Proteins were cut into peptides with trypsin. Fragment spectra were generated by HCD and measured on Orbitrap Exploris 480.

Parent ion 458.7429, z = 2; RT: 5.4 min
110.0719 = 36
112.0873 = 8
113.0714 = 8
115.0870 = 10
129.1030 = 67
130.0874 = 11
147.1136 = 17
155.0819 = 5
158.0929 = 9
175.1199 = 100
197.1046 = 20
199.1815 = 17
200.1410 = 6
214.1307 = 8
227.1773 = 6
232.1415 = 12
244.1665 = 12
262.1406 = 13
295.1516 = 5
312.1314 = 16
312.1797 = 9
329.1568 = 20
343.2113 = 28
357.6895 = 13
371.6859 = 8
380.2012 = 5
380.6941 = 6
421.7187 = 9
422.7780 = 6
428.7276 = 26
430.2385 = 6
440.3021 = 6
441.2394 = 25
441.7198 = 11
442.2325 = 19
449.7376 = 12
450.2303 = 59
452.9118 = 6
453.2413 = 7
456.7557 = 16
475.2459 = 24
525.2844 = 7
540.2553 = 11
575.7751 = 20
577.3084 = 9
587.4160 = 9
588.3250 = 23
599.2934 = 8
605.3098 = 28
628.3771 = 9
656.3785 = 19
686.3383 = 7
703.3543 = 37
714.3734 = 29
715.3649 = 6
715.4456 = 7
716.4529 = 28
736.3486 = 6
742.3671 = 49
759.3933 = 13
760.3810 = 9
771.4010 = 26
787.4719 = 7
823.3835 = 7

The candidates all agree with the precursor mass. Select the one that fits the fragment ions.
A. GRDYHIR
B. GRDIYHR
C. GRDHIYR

B (GRDIYHR).

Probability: 99%
Peak assignments:
immonium H: 110.0719
immonium R-NH3: 112.0873
y1-NH3: 158.0929
y1: 175.1199
b2-NH3: 197.1046
b2: 214.1307
y2-NH3: 295.1516
b3-NH3: 312.1314
y2: 312.1797
b3: 329.1568
b6 2+: 371.6859
y6-NH3 2+: 421.7187
y6 2+: 430.2385
b4: 442.2325
precursor-H2O 2+: 449.7376
precursor-NH3 2+: 450.2303
y3: 475.2459
a5: 577.3084
y4: 588.3250
b5: 605.3098
y5-NH3: 686.3383
y5: 703.3543
a6: 714.3734
b6: 742.3671